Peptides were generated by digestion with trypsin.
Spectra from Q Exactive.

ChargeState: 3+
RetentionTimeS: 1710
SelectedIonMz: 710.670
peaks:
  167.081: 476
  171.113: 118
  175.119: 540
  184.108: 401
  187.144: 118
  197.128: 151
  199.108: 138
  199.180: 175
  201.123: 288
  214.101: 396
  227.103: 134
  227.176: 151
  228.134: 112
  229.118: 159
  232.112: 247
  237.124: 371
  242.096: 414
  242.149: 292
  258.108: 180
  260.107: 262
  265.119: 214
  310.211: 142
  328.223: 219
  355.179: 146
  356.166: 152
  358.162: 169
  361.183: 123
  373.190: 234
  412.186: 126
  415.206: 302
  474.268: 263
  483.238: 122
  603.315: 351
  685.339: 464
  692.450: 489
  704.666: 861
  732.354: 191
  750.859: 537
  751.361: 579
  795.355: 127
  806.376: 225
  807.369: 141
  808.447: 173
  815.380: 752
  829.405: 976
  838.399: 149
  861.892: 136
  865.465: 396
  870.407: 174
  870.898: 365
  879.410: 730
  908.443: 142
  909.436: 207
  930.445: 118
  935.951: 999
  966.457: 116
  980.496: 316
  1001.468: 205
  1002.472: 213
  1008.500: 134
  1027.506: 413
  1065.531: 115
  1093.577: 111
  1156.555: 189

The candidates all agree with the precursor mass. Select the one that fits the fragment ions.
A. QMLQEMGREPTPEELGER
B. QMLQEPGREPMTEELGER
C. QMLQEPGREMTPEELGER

A, which is QMLQEMGREPTPEELGER.

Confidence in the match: near certain, 99%
Peak identities: 935.951 = y16++; 829.405 = y7; 704.666 = parent-H2O+++; 815.380 = y14++; 879.410 = y15++; 751.361 = y13++ isotope; 175.119 = y1; 750.859 = y13++; 685.339 = y12++; 242.096 = b2-H2O; 1027.506 = y9; 870.898 = y15-NH3++; 603.315 = y5; 415.206 = y7++; 242.149 = internal LQ; 474.268 = y4; 260.107 = b2; 232.112 = a2; 373.190 = b3; 806.376 = y14-H2O++; 1001.468 = y17++; 732.354 = y6; 1156.555 = y10; 258.108 = internal QE; 870.407 = y15-H2O++; 358.162 = y6-NH3++; 356.166 = b3-NH3; 355.179 = b3-H2O; 199.108 = internal PT; 227.103 = internal EP; 361.183 = y3; 483.238 = b4-H2O; 930.445 = y8; 171.113 = internal LG